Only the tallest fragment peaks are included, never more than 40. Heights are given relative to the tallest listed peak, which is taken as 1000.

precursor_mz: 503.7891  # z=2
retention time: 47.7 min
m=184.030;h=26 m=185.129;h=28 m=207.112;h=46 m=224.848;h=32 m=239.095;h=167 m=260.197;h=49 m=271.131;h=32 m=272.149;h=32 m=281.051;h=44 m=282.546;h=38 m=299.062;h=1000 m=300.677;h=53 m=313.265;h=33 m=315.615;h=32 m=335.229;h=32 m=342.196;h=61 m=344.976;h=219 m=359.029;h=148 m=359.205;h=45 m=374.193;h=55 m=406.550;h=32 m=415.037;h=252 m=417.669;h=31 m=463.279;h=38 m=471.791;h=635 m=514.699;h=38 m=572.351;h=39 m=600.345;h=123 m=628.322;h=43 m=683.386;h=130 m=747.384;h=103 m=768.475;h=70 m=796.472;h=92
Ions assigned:
y2 +IK: 260.197
b3 +RTT: 359.205
b5 +IQ: 600.345
b5²⁺: 300.677
b6 +M[Oxidation]: 747.384
b6²⁺: 374.193
b6-CH4SO: 683.386
b7-CH4SO: 796.472
a5: 572.351
parent-CH4SO²⁺: 471.791
Peptide: RTTIQM[Oxidation]IK
Estimated probability: 90%
PTMs: oxidation on M6 | Elemental formula: C42H79N13O13S | Mass error: -0.5 ppm | Bond coverage: 3 of 7 | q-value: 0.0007 | Protein: Magnesium protoporphyrin IX methyltransferase (bchM, Q8KB38) | Precursor neutral mass: 1005.564 Da | Order not fixed by the main ion series: R1-T3, I4-Q5, I7-K8

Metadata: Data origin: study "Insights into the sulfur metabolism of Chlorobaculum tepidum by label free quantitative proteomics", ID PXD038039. The sample was prepared from Chlorobaculum tepidum TLS. Protease: trypsin. Fragmentation technique: HCD.